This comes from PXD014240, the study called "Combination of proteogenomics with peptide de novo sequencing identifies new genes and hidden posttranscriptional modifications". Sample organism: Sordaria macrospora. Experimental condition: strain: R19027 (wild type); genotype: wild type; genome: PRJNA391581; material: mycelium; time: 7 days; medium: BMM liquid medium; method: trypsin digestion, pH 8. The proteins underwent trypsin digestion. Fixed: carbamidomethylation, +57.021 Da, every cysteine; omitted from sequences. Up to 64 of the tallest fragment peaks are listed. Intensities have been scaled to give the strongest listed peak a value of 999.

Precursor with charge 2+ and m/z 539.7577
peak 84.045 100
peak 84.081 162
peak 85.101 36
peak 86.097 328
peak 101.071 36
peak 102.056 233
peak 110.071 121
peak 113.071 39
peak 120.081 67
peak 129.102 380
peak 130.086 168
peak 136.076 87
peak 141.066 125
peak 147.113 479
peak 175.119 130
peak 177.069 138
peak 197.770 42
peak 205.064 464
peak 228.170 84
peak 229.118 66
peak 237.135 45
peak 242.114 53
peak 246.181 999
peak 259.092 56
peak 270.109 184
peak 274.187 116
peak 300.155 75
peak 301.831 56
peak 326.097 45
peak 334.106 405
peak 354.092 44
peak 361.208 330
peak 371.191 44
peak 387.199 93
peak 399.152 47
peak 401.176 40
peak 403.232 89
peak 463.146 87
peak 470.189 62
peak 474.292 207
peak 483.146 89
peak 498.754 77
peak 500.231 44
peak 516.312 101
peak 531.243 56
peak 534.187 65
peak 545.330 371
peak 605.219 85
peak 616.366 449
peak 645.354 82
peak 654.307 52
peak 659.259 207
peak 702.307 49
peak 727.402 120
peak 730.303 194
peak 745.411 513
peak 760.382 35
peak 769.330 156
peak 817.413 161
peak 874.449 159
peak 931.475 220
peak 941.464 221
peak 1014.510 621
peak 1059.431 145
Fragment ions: {"246.181": "y2", "147.113": "y1", "129.102": "y1-H2O", "361.208": "y3", "86.097": "imm L/I", "474.292": "y4", "130.086": "y1-NH3", "84.081": "imm K-NH3", "605.219": "b5", "228.170": "y2-H2O", "229.118": "b2", "531.243": "p-NH3²⁺", "654.307": "b6-CH4SO"}
Sequence: IDNDM[+15.9949]LDVK (secure, 99%)
PTMs: oxidation on M5; Chemical formula: C44H75N11O18S; Calculated monoisotopic mass: 1077.5012 Da; Precursor mass error: -0.4 ppm; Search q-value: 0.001; Protein: Uncharacterized protein (SMACR_08118, A0A8S8ZIA2); Position in protein: 317-325